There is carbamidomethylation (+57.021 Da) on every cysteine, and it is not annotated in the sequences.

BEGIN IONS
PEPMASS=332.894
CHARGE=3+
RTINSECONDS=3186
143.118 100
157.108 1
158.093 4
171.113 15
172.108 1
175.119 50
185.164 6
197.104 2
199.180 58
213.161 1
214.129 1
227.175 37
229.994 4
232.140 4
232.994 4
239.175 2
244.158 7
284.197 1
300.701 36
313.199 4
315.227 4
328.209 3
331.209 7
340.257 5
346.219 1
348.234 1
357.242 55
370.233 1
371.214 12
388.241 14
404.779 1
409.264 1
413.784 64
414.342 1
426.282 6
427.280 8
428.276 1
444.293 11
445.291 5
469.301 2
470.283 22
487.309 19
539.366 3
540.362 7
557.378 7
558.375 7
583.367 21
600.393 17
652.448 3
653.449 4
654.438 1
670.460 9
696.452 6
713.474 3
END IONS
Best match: GLLLLVGRR, secure
Chemical formula: C45H85N15O10 | Calculated monoisotopic mass: 995.6604 Da | Share of listed intensity explained: 85% | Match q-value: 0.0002 | From protein: Small ribosomal subunit protein uS15 (rpsO, P9WH55) | Taxon: Mycobacterium tuberculosis | Measured neutral mass: 995.660 Da | Order not fixed by the main ion series: G1-L2, G7-R8
Fragment ions: 175.12 [y1 +R], 388.24 [y3 +GR], 487.31 [y4 +V], 244.16 [y4(2+)], 600.39 [y5 +L], 300.70 [y5(2+)], 713.47 [y6 +L], 357.24 [y6(2+)], 413.78 [y7(2+) +L], 171.11 [b2 +GL], 284.20 [b3 +L], 157.11 [y1-H2O], 158.09 [y1-NH3], 370.23 [y3-H2O], 371.21 [y3-NH3], 469.30 [y4-H2O], 470.28 [y4-NH3], 583.37 [y5-NH3], 696.45 [y6-NH3], 143.12 [a2], 185.16 [int. LV-CO], 199.18 [int. LL-CO], 213.16 [int. LV], 214.13 [int. GR], 227.18 [int. LL], 313.20 [int. VGR], 340.26 [int. LLL], 426.28 [int. LVGR]

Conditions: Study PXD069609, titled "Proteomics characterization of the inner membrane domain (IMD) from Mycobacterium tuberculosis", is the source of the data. Organism(s): Mycobacterium tuberculosis TBR27. Membrane domains of Mycobacterium tuberculosis were separated by sucrose density gradient into the inner membrane domain (IMD) and the conventional plasma membrane-cell wall fraction (PM-CW). Proteomes were compared in biological triplicates. A separate IP experiment used PyrD-HA to purify IMD vesicles, with wild-type as negative control. Sample conditions: material: inner membrane domain fraction; medium: Middlebrook 7H9 with OADC. Peptides were generated by digestion with trypsin. Measured on Q Exactive.